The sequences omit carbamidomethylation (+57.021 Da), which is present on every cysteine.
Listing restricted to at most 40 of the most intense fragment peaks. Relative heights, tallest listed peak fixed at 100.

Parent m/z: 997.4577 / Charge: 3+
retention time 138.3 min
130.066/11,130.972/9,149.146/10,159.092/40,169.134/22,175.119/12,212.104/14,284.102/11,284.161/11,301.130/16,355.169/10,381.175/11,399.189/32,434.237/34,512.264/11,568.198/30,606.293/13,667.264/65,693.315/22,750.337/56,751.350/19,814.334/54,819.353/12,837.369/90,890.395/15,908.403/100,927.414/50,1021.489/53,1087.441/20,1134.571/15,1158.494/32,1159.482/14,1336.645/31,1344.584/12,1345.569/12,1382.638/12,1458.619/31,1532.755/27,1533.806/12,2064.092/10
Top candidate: [Formyl]-GHESEVFICAWNPVSDLLASGSGDSTAR (confidence 80%)
Observed mass: 2989.351 Da
Peak identities:
mz,ion
175.119,y1
434.237,y4
606.293,y6
693.315,y7
750.337,y8
837.369,y9
908.403,y10
1021.489,y11
1134.571,y12
1336.645,y14
1532.755,y16
568.198,b5
667.264,b6
814.334,b7
927.414,b8
1087.441,b9
1158.494,b10
1344.584,b11
1458.619,b12
819.353,y9-H2O
890.395,y10-H2O
212.104,internal-NP
284.161,internal-PVS
301.130,internal-WN
399.189,internal-PVSD
159.092,W immonium

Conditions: Source species: Mus musculus. The sample: strain: Flp-In T-REx 293; material: cells; genotype: TBLR1 knockout; treatment: bait: wild-type TBLR1-mCherry. Digest: trypsin. Fragmented by HCD.